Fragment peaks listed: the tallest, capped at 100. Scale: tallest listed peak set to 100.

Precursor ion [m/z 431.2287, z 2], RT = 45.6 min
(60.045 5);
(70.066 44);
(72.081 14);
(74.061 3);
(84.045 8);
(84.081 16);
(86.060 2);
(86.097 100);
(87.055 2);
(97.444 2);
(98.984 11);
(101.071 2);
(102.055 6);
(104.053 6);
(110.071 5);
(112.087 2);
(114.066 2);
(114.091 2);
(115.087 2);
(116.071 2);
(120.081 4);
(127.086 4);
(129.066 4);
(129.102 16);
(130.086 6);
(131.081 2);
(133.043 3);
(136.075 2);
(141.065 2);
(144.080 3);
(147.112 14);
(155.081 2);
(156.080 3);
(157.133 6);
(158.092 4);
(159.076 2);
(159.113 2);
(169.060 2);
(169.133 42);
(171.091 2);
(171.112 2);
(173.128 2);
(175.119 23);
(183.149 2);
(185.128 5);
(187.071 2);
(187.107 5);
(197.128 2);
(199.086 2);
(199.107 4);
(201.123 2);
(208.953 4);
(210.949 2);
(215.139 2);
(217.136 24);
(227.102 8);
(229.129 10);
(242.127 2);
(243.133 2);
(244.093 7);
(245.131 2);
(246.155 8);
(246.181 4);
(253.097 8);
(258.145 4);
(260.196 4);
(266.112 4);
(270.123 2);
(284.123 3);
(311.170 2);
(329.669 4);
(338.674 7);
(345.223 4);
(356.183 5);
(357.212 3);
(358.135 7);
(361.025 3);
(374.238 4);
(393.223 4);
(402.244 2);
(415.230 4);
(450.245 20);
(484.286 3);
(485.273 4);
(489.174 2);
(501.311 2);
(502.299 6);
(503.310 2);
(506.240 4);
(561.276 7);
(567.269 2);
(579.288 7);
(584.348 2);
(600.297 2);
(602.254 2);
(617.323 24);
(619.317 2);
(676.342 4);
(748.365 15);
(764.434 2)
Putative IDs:
1. LMDQNLK: confident, 99%
Molecular formula: C36H64N10O12S
Calculated monoisotopic mass: 860.4426 Da
Precursor error: +0.3 ppm
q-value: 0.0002
Neutral mass: 860.443 Da
Stretches of unproven order: none
Fragment ions: 84.045 -> imm. Q-NH3, 84.081 -> imm. K-NH3, 86.097 -> imm. L/I, 87.055 -> imm. N, 101.071 -> imm. Q, 104.053 -> imm. M, 129.102 -> y1-H2O+, 130.086 -> y1-NH3+, 147.112 -> y1+, 217.136 -> a2+, 245.131 -> b2+, 260.196 -> y2+, 357.212 -> y3-NH3+, 358.135 -> internal DQN, 374.238 -> y3+, 484.286 -> y4-H2O+, 485.273 -> y4-NH3+, 489.174 -> internal MDQN, 502.299 -> y4+, 600.297 -> y5-NH3+, 602.254 -> b5+, 617.323 -> y5+, 748.365 -> y6+

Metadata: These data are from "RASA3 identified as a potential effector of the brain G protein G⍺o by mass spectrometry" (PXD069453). Biological source: Mus musculus. Sample conditions: material: whole brain lysate immunoprecipitate; treatment: anti-Gαo IP, GTPγS; dose: 100 µM nucleotide; extract: gel plug in-gel tryptic digest. Cleaved with trypsin. For these measurements the instrument was Q Exactive Plus and fragmentation was done by HCD.